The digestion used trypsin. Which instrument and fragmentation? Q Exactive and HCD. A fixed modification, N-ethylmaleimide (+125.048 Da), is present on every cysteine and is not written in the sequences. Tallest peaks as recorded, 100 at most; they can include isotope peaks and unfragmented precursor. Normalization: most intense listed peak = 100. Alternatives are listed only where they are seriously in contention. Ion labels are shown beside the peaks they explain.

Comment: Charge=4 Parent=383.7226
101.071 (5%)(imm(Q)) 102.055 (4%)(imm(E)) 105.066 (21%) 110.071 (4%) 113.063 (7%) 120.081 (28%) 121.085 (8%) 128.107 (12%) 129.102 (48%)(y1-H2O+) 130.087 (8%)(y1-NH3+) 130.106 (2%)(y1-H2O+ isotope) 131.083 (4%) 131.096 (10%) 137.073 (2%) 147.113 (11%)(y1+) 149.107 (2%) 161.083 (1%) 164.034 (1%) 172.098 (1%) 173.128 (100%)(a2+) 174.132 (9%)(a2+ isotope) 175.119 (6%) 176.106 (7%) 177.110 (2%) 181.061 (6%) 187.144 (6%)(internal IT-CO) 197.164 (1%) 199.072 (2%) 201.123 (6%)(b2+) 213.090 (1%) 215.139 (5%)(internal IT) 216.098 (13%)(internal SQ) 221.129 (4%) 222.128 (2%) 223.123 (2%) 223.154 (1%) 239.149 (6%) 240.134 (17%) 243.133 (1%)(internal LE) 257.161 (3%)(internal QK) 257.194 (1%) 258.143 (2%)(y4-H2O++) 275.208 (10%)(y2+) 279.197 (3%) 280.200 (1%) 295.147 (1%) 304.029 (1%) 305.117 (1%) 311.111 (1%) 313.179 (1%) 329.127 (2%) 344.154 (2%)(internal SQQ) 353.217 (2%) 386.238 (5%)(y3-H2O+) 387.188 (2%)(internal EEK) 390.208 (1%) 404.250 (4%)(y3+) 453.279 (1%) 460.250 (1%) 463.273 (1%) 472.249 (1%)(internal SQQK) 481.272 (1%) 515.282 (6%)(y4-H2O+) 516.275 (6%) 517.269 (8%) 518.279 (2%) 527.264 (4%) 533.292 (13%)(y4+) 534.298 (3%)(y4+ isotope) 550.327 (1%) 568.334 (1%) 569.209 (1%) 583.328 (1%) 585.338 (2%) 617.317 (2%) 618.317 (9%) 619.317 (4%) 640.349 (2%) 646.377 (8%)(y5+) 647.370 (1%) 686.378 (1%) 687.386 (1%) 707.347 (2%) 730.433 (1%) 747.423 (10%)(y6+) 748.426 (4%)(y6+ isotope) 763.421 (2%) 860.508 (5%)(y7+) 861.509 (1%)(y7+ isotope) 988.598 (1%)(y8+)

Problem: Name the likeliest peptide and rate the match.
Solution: SISQQKITLEEKK
Reliability: very high, 99%
Lower-ranked matches: none in contention

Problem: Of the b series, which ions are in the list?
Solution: b2.